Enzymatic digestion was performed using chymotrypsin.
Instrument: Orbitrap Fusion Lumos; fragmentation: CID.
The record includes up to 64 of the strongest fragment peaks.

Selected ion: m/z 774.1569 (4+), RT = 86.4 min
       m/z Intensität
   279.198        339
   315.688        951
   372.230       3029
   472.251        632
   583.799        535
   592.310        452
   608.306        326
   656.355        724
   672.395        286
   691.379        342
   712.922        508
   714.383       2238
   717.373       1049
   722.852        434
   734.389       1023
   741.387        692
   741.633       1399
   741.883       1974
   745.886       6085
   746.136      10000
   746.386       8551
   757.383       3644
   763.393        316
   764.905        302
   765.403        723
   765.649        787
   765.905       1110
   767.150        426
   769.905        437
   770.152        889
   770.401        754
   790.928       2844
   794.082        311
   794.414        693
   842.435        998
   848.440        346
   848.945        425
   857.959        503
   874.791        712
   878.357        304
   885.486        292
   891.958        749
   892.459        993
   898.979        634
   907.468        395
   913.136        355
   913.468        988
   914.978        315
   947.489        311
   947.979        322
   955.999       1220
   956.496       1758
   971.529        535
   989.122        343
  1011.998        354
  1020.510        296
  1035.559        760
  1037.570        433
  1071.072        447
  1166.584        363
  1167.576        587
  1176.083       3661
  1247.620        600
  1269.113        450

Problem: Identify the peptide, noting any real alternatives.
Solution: SLRDIERAIQESDIGINPNNDGERIRL (confident, 99%)

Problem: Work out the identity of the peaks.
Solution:
  279.198 y4++
  372.230 y6++
  472.251 b4
  583.799 y10-NH3++
  592.310 y10++
  656.355 b11++
  714.383 b6
  734.389 y13++
  757.383 b13++
  769.905 parent-NH3++++
  770.152 parent-NH3++++ M+1
  770.401 parent-NH3++++ M+2
  790.928 y14++
  794.082 y21+++
  794.414 y21+++ M+1
  842.435 b15++
  848.440 y15++
  848.945 y15++ M+1
  874.791 y23+++
  891.958 y16++
  892.459 y16++ M+1
  898.979 b16++
  913.136 y24+++
  913.468 y24+++ M+1
  947.489 b17-NH3++
  955.999 b17++
  956.496 b17++ M+1
  1011.998 y18-NH3++
  1020.510 y18++
  1037.570 b9-NH3
  1166.584 y10-NH3
  1167.576 b21-NH3++
  1176.083 b21++
  1269.113 b23++

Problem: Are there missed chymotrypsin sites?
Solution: 1; cleavage was missed after L2.

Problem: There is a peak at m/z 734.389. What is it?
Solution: m/z 734.389 is identified as y13++, representing the last 13 residues (GINPNNDGERIRL), charge 2+.

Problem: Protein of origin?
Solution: Ribosome-recycling factor, chloroplastic (CHLRE_03g156050v5, A0A2K3DW10), residues 162 to 188.